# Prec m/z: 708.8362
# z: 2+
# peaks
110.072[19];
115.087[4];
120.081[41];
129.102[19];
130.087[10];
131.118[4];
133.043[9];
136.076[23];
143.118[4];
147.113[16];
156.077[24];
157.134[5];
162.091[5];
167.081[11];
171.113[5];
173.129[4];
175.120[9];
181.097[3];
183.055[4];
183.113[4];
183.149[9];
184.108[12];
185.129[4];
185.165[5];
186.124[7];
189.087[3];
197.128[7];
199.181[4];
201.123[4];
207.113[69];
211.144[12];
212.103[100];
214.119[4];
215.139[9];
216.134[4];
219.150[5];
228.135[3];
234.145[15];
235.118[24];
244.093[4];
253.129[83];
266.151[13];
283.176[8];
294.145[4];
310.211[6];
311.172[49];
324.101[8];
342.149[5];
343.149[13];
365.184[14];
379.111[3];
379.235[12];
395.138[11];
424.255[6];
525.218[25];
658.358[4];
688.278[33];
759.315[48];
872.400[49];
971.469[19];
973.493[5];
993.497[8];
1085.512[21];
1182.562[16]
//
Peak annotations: 212.103 -> internal PN, 207.113 -> a2, 872.400 -> y7, 311.172 -> internal PNV, 759.315 -> y6, 120.081 -> imm. F, 688.278 -> y5, 525.218 -> y4, 136.076 -> imm. Y, 1085.512 -> y9, 129.102 -> y1-H2O, 971.469 -> y8, 147.113 -> y1, 1182.562 -> y10, 234.145 -> y2, 365.184 -> y3, 184.108 -> internal PN-CO, 395.138 -> internal AYC(+57.02), 130.087 -> y1-NH3, 133.043 -> imm. C(cam), 324.101 -> internal YC(+57.02), 186.124 -> internal NV-CO, 424.255 -> internal PNVL, 157.134 -> internal LA-CO, 214.119 -> internal NV, 185.129 -> internal LA, 216.134 -> y2-H2O, 658.358 -> b6, 379.111 -> internal C(+57.02)MS
Hits:
1. SFPNVLAYC(+57.02)MSK	confident
Chemical formula: C63H97N15O18S2; Precursor error: +0.1 ppm; Bond coverage: 10 of 11; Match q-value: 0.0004

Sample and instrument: Species in the dataset: Spodoptera frugiperda and Trichoplusia ni. Sample details: strain: Sf21; material: cells; extract: tryptic peptides, high pH reversed-phase prefractionated; method: MaxQuant Andromeda peak list, HCD FTMS. Protein digestion was performed with trypsin. These are deconvoluted peaks, so an ion of higher charge, the precursor included, can appear at its 1+ m/z.